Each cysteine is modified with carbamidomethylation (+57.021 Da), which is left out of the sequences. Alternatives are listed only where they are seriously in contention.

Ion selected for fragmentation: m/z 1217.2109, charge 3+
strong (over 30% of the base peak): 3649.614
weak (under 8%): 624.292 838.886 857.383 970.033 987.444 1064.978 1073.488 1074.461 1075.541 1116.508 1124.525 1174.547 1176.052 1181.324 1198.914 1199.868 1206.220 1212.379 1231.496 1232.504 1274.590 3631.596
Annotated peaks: 624.292 = y6, 987.444 = y9, 1231.496 = y11, 1073.488 = b19++, 1174.547 = b21++, 1274.590 = b23++, 857.383 = y17-H2O++, 1064.978 = b19-NH3++, 3649.614 = precursor, 1232.504 = y11 isotope
Peptide: ALNVHYTYQDNLNEENGGITTAEDFESGSADFK (low, 60%)
Precursor neutral mass: 3648.611 Da

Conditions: The sample was sourced from Flavobacterium johnsoniae. Experimental condition: medium: CYE medium. The protein sample was treated with trypsin for digestion. Acquired on timsTOF Pro.